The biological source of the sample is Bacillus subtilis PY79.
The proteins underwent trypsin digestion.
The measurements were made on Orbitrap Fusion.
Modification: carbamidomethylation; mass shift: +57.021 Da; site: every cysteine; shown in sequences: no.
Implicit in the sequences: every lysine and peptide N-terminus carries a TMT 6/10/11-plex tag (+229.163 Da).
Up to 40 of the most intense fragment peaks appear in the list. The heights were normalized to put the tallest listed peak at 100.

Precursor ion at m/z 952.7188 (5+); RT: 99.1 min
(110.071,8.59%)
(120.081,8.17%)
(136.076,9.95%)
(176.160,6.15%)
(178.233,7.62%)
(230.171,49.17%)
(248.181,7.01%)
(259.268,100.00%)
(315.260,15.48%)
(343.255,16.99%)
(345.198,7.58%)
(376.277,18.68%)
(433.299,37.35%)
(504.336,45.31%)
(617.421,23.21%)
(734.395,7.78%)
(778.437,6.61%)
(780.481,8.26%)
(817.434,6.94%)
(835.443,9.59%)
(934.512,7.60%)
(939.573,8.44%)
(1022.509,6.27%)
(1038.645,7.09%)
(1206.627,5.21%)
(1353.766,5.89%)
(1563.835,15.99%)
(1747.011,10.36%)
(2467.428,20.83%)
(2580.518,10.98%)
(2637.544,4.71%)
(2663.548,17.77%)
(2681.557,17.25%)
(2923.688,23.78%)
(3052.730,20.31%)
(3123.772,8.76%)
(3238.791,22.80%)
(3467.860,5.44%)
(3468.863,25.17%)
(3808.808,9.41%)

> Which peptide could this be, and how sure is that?
DLFETVLNVEKPKHELTIEEADNDLDGLNYLAGK - 0.99

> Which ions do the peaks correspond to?
110.071: immonium H, 120.081: immonium F, 136.076: immonium Y, 230.171: tag ion, 345.198: b1, 376.277: y1, 433.299: y2, 504.336: y3, 617.421: y4, 734.395: b4, 780.481: y5, 817.434: b5-H2O, 835.443: b5, 934.512: b6, 1747.011: b11, 2467.428: b15, 2580.518: b16, 2663.548: b17-H2O, 2681.557: b17, 2923.688: b19, 3052.730: b20, 3123.772: b21, 3238.791: b22, 3467.860: b24

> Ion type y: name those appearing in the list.
y1, y2, y3, y4 and y5.

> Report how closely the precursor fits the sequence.
The error is -4.3 ppm relative to the theoretical m/z of 952.7229.

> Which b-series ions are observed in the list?
b1, b4, b5, b6, b11, b15, b16, b17, b19, b20, b21, b22 and b24.

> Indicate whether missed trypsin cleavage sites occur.
Missed sites: 1, after K13.